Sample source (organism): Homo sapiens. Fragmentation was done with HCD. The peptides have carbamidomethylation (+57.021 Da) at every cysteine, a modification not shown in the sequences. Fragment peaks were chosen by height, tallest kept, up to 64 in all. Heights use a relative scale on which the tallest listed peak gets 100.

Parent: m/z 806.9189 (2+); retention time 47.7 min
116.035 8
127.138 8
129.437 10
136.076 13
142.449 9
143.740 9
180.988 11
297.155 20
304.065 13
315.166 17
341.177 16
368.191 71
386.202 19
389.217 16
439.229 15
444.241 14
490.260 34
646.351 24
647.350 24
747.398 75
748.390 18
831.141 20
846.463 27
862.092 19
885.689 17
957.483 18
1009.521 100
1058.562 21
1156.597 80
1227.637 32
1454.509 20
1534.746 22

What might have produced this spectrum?
1. ASVGAAFYVTGVTNQK	confident

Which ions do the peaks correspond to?
imm. Y	136.076
b4-H2O	297.155
b4	315.166
b5-H2O	368.191
b5	386.202
y3	389.217
b6-H2O	439.229
y4	490.260
y6	646.351
y7	747.398
y8	846.463
y9	1009.521
y10	1156.597
y11	1227.637

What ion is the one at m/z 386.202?
Peak m/z 386.202 -> b5: the first 5 residues (ASVGA), charge 1+.

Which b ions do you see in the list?
b4 and b5.

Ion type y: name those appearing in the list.
y3, y4, y6, y7, y8, y9, y10 and y11.